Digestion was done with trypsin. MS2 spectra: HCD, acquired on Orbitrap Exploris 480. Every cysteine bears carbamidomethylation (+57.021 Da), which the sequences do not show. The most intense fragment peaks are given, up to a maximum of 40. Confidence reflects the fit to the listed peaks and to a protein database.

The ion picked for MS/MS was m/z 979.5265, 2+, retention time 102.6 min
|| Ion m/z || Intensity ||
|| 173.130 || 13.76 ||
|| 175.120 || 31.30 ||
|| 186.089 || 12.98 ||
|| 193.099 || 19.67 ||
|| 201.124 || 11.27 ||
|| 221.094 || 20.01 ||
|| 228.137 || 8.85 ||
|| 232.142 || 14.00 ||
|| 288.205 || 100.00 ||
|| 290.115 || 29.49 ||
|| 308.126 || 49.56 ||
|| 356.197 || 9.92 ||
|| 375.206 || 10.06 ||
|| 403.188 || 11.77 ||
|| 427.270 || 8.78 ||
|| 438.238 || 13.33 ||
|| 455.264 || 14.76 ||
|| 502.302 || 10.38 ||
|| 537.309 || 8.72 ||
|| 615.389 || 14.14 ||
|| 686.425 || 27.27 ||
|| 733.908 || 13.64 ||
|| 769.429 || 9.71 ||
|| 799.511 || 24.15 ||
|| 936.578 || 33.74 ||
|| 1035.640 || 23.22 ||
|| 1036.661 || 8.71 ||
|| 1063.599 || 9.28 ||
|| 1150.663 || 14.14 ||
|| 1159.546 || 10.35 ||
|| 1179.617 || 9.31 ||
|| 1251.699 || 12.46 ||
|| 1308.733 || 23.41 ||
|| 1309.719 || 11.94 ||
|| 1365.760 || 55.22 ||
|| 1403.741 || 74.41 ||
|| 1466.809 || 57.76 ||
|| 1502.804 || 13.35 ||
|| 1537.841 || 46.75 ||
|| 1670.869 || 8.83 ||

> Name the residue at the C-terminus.
Arginine, written R.

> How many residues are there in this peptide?
The peptide is 19 residues long.

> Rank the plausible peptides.
GYSIATGGTDVHLALVDLR (99%)

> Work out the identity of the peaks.
175.120 y1 +R; 288.205 y2 +L; 502.302 y4 +VD; 615.389 y5 +L; 686.425 y6 +A; 799.511 y7 +L; 936.578 y8 +H; 1035.640 y9 +V; 1150.663 y10 +D; 1308.733 y12 +GT; 1365.760 y13 +G; 1466.809 y14 +T; 733.908 y14 2+; 1537.841 y15 +A; 769.429 y15 2+; 221.094 b2 +GY; 308.126 b3 +S; 1159.546 b12; 290.115 b3-H2O; 193.099 a2; 173.130 SI-CO internal; 201.124 SI internal

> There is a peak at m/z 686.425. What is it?
Peak at m/z 686.425, assigned y6: the last 6 residues (ALVDLR), charge 1+.

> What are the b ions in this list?
b2, b3 and b12.

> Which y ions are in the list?
y1, y2, y4, y5, y6, y7, y8, y9, y10, y12, y13, y14 and y15.

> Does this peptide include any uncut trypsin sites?
None present.